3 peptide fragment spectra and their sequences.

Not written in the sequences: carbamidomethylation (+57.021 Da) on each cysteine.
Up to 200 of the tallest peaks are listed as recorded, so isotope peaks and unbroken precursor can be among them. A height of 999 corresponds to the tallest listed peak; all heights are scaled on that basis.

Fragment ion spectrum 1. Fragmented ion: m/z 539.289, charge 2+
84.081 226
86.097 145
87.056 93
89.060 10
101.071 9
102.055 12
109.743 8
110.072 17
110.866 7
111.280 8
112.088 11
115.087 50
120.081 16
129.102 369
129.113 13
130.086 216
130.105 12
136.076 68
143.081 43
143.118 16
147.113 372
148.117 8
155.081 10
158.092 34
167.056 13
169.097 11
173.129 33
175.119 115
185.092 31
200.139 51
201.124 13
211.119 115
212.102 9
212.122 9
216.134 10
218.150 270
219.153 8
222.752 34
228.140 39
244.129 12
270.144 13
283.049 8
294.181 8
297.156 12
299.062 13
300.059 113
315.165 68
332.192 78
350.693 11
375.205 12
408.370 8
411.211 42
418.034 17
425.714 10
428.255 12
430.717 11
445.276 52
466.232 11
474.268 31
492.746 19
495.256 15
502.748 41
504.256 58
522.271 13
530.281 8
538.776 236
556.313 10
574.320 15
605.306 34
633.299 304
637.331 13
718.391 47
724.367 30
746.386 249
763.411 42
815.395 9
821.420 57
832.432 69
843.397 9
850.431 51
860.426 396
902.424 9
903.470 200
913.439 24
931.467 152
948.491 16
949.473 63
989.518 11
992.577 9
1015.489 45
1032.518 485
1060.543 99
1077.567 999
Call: ARFEELNAK
Certainty: 0.99
Other contenders: none
Neutral mass: 1076.563 Da
Marked peaks: 84.081 -> imm. K-NH3 | 86.097 -> imm. L/I | 87.056 -> imm. N | 102.055 -> imm. E | 112.088 -> imm. R-NH3 | 120.081 -> imm. F | 129.102 -> y1-H2O | 129.113 -> imm. R | 130.086 -> y1-NH3 | 130.105 -> y1-H2O iso1 | 147.113 -> y1 | 148.117 -> y1 iso1 | 200.139 -> y2-H2O | 201.124 -> y2-NH3 | 211.119 -> b2-NH3 | 212.122 -> b2-NH3 iso1 | 218.150 -> y2 | 219.153 -> y2 iso1 | 315.165 -> y3-NH3 | 332.192 -> y3 | 428.255 -> y4-NH3 | 430.717 -> b7 2+ | 445.276 -> y4 | 466.232 -> b8 2+ | 495.256 -> y8-NH3 2+ | 504.256 -> b4 | 530.281 -> parent-H2O 2+ | 556.313 -> y5-H2O | 574.320 -> y5 | 605.306 -> a5 | 633.299 -> b5 | 718.391 -> a6 | 746.386 -> b6 | 832.432 -> a7 | 843.397 -> b7-NH3 | 850.431 -> y7 | 860.426 -> b7 | 903.470 -> a8 | 931.467 -> b8 | 1077.567 -> parent

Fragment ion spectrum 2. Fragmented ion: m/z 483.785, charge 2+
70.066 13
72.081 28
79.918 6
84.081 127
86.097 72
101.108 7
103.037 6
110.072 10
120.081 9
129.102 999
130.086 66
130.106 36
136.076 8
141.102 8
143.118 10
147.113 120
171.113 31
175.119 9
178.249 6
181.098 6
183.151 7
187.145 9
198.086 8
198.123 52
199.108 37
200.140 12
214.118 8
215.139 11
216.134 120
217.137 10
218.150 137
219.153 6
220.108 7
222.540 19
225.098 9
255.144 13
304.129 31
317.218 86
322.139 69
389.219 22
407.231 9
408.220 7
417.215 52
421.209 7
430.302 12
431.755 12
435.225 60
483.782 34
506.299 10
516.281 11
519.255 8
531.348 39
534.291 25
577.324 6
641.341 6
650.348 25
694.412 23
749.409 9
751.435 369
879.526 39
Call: SKGYTIVAK
Certainty: 0.99
Other contenders: none
Species: Verticillium dahliae
Neutral mass: 965.555 Da
Marked peaks: 72.081 -> imm. V | 84.081 -> imm. K-NH3 | 86.097 -> imm. L/I | 101.108 -> imm. K | 129.102 -> y1-H2O | 130.086 -> y1-NH3 | 130.106 -> y1-H2O iso1 | 136.076 -> imm. Y | 143.118 -> int VA-CO | 147.113 -> y1 | 171.113 -> int VA | 187.145 -> int TI-CO | 198.123 -> b2-H2O | 199.108 -> b2-NH3 | 200.140 -> y2-H2O | 215.139 -> int TI | 216.134 -> b2 | 217.137 -> b2 iso1 | 218.150 -> y2 | 219.153 -> y2 iso1 | 255.144 -> b3-H2O | 304.129 -> int GYT-H2O | 317.218 -> y3 | 322.139 -> int GYT | 430.302 -> y4 | 431.755 -> y8-NH3 2+ | 435.225 -> int GYTI | 483.782 -> parent 2+ | 519.255 -> b5-H2O | 531.348 -> y5 | 650.348 -> b6 | 694.412 -> y6 | 749.409 -> b7 | 751.435 -> y7 | 879.526 -> y8

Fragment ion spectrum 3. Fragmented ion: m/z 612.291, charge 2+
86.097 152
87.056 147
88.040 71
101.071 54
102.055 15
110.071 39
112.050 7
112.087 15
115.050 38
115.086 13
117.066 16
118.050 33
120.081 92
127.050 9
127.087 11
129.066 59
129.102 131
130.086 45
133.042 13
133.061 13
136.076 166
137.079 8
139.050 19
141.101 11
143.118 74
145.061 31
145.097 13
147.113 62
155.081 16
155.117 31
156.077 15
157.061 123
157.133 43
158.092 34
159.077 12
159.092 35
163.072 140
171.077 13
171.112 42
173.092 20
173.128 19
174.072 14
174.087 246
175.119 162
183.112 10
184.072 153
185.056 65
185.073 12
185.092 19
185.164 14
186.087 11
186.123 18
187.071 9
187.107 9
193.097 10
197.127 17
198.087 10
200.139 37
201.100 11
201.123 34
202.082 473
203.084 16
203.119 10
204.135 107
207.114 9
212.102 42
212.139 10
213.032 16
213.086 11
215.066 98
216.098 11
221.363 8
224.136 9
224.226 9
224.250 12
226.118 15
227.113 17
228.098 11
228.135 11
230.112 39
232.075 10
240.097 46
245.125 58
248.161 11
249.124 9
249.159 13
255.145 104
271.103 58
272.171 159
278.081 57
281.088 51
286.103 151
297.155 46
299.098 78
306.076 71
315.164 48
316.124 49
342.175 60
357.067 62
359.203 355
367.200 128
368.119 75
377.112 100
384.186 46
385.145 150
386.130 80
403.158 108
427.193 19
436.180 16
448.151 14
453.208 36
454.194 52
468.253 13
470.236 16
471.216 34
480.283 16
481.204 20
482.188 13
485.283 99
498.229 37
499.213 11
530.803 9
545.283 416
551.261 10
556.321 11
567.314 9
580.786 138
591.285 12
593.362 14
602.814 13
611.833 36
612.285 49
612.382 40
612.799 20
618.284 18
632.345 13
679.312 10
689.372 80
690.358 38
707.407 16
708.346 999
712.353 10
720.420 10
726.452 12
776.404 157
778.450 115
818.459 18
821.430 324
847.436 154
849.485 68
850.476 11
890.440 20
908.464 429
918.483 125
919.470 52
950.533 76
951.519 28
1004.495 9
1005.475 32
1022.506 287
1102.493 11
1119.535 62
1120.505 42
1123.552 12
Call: NSNSIYWSPR
Certainty: 0.99
Other contenders: none
Species: Verticillium dahliae
Neutral mass: 1222.567 Da
Marked peaks: 86.097 -> imm. L/I | 87.056 -> a1 | 112.087 -> imm. R-NH3 | 136.076 -> imm. Y | 137.079 -> imm. Y iso1 | 158.092 -> y1-NH3 | 159.092 -> imm. W | 173.128 -> int SI-CO | 174.087 -> a2 | 175.119 -> y1 | 183.112 -> int SI-H2O | 184.072 -> b2-H2O | 185.056 -> b2-NH3 | 185.092 -> int SP | 201.123 -> int SI | 202.082 -> b2 | 203.084 -> b2 iso1 | 255.145 -> y2-NH3 | 272.171 -> y2 | 297.155 -> int NSI-H2O | 299.098 -> b3-NH3 | 315.164 -> int NSI | 316.124 -> b3 | 342.175 -> y3-NH3 | 359.203 -> y3 | 385.145 -> b4-H2O | 386.130 -> b4-NH3 | 403.158 -> b4 | 498.229 -> b5-H2O | 499.213 -> b5-NH3 | 545.283 -> y4 | 679.312 -> b6 | 708.346 -> y5 | 821.430 -> y6 | 908.464 -> y7 | 1004.495 -> y8-H2O | 1005.475 -> y8-NH3 | 1022.506 -> y8

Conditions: The sample comes from Verticillium dahliae JR2. Digestion: trypsin. Measurements were performed with Q Exactive HF as the instrument. The peak lists were processed by MaxQuant, which moves fragments of known charge to their 1+ m/z.